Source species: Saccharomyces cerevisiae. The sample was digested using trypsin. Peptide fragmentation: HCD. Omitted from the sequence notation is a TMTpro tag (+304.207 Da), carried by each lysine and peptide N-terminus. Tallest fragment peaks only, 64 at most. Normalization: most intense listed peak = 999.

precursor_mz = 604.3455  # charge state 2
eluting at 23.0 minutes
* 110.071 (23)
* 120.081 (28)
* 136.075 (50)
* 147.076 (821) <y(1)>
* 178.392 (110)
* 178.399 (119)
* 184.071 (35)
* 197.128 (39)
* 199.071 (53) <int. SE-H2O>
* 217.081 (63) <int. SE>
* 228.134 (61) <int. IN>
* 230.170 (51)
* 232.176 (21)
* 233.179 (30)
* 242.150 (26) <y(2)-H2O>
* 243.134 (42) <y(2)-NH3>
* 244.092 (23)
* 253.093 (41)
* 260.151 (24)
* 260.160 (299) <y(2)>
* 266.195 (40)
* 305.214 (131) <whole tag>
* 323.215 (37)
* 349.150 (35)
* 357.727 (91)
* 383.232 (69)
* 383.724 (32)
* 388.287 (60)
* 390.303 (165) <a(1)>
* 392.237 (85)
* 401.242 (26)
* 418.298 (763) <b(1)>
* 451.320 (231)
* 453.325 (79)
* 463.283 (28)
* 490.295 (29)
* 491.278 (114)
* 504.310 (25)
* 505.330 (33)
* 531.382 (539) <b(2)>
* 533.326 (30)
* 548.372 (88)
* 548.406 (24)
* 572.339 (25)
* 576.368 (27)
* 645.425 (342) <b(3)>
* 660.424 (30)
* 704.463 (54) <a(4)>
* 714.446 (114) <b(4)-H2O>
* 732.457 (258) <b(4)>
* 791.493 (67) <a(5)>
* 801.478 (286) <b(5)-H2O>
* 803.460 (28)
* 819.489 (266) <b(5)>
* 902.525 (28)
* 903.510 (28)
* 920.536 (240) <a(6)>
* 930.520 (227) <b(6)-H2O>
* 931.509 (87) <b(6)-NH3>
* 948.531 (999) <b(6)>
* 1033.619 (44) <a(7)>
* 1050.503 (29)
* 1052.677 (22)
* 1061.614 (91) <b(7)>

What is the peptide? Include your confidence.
IINSSEIQ (very strong)